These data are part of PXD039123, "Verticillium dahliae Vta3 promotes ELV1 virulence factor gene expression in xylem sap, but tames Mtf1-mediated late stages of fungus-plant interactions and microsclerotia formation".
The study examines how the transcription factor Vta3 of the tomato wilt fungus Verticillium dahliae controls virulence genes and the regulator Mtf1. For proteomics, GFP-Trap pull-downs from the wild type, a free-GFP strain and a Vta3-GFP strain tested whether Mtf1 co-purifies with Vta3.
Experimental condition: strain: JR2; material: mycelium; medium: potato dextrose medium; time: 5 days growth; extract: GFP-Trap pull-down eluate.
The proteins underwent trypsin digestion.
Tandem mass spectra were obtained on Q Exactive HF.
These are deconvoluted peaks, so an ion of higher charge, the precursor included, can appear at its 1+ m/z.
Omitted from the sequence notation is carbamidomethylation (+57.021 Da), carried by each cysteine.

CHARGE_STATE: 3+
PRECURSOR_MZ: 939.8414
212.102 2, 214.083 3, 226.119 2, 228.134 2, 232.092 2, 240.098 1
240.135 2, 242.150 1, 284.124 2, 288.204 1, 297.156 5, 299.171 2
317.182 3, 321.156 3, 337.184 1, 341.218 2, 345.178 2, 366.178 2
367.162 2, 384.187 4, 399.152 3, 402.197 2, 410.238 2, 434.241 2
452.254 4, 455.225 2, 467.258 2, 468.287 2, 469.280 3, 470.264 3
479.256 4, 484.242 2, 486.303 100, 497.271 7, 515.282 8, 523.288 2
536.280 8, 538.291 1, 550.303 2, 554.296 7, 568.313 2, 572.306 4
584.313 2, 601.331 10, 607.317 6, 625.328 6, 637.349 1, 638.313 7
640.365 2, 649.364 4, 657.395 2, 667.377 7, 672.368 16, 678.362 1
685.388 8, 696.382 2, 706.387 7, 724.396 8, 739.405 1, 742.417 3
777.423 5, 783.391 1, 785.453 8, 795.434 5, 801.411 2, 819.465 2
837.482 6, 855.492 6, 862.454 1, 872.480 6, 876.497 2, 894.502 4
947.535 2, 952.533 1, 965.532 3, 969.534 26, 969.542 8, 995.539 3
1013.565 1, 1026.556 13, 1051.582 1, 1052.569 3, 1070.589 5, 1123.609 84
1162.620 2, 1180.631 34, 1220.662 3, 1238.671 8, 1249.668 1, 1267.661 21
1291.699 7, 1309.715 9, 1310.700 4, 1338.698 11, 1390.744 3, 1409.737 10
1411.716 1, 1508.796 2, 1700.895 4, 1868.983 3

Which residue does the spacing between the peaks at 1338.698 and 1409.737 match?
Here the gap is 71.039, a match for alanine (A) with its residue mass of 71.037.

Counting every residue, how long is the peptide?
It has 32 residues.

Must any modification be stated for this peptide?
No reportable modification.

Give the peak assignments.
y2: 288.204
y4: 486.303
y5: 601.331
y6: 672.368
y7: 785.453
y8: 872.480
y9: 969.534
y10: 1026.556
y11: 1123.609
y12: 1180.631
y13: 1267.661
y14: 1338.698
y15: 1409.737
y16: 1508.796
b3: 232.092
b4: 345.178
b5: 402.197
b6: 515.282
b7: 572.306
b8: 685.388
b9: 742.417
b10: 855.492
b12: 1013.565
b13: 1070.589
b15: 1238.671
b16: 1309.715
y4-H2O: 468.287
y4-NH3: 469.280
y12-H2O: 1162.620
y13-H2O 2+: 625.328
b3-H2O: 214.083
b5-H2O: 384.187
b6-H2O: 497.271
b7-H2O: 554.296
b8-H2O: 667.377
b9-H2O: 724.396
b10-H2O: 837.482
b11-H2O: 894.502
b13-H2O: 1052.569
b15-H2O: 1220.662
b16-H2O: 1291.699
a4: 317.182
a8: 657.395
internal GPG: 212.102
internal GPA: 226.119
internal GLG: 228.134
internal PAA: 240.135
internal AAV: 242.150
internal ADP: 284.124
internal GPAA: 297.156
internal GLGL: 341.218
internal PAAVA: 410.238
internal PSLAD: 484.242
internal PGPSLA: 523.288

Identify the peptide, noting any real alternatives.
SSGLGLGLGLGTGPAAVAASGPGPSLADPTLR
Match confidence: very strong